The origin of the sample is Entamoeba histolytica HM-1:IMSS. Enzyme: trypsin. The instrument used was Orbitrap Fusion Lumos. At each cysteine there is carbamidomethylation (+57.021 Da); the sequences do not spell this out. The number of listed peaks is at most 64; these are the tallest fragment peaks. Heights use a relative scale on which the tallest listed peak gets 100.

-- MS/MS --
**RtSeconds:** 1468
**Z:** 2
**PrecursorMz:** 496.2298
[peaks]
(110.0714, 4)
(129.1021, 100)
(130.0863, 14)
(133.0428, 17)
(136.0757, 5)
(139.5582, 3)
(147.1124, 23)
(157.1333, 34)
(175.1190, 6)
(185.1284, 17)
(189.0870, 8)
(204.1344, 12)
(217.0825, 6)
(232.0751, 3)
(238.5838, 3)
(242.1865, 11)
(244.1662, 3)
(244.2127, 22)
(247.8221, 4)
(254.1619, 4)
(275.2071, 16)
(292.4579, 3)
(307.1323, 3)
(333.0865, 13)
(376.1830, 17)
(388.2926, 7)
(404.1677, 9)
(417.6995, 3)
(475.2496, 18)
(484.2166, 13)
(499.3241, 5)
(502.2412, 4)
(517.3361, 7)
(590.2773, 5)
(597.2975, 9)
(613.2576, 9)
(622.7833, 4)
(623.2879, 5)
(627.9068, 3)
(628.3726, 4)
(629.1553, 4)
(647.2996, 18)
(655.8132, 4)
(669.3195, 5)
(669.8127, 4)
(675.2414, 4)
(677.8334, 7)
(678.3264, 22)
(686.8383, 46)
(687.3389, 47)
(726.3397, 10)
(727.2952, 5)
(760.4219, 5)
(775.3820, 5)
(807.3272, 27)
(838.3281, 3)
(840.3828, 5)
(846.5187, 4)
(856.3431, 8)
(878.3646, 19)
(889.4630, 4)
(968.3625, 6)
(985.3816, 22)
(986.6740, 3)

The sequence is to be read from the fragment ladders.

Neutral mass 990.445 Da (precursor m/z 496.2298, 2+).

y series | from C-terminus | start H2O + H+ (19.018):
y1 147.1124: +128.0946 = K
y2 204.1344: +57.0220 = G
y4 376.1830: +172.0486 = possibly D + G (order not shown)
y5 475.2496: +99.0666 = V
y6 590.2773: +115.0277 = D
y7 647.2996: +57.0223 = G
y8 807.3272: +160.0276 = C(+57.02)
y9 878.3646: +71.0374 = A
Going from the last y ion to the whole peptide (MH+): 113.09 = L/I

Partial sequence: LACGDV[172.0486]GK. L stands for leucine or isoleucine, which have the same mass.

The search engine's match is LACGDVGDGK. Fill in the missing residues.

172.0486 Da is GD, whose residues add up to 172.048.
Whole peptide: calculated 990.444 Da, measured 990.445.

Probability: 0.99
Assignments: {"y1-H2O": 129.10, "y1-NH3": 130.09, "immonium C(cam)": 133.04, "y1": 147.11, "a2": 157.13, "b2": 185.13, "y2": 204.13, "internal-CGD": 333.09, "y4": 376.18, "y8^2": 404.17, "y5": 475.25, "y6": 590.28, "y7": 647.30, "y8": 807.33, "y9": 878.36}